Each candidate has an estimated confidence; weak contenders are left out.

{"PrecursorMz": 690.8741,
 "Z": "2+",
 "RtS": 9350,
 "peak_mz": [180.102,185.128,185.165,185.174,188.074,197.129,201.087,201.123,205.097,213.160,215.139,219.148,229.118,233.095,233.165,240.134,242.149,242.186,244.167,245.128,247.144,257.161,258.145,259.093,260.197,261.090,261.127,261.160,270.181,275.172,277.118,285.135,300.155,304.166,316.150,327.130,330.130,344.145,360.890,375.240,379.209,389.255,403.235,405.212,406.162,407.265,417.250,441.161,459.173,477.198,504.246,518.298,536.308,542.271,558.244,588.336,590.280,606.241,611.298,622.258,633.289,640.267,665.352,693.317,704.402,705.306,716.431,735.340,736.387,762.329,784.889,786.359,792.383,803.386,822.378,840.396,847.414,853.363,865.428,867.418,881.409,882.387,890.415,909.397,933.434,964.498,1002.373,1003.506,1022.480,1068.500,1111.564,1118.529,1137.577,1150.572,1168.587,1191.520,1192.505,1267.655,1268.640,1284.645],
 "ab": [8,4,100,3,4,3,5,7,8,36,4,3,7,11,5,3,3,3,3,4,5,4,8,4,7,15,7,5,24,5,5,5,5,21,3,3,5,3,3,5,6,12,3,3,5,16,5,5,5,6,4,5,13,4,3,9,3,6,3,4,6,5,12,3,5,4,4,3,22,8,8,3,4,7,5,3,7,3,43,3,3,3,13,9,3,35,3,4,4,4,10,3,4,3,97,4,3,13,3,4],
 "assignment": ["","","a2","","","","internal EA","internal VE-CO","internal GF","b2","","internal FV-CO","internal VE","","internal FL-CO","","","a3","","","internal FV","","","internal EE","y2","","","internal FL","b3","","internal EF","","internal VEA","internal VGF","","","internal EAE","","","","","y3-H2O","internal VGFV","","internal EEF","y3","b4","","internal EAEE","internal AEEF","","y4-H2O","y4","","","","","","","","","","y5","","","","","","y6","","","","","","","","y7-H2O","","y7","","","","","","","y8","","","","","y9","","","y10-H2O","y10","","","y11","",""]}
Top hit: IVGFVEAEEFLK
Certainty: firm, 99%
Elemental formula: C66H101N13O19
Precursor error: -0.0 ppm
Share of listed intensity explained: 65%
Bonds covered: 10 of 11
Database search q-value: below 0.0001
From protein: Thiol:disulfide interchange protein DsbD (dsbD, Q8KDH5)
Residues: 591-602
Protein's organism: Chlorobaculum tepidum

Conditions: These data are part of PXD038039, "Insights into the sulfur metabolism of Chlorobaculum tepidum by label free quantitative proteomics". Sampled organism(s): Chlorobaculum tepidum TLS. Sample details: material: whole cell lysate; time: 40 hours post incubation. The digest was prepared with trypsin. Fragmentation = HCD.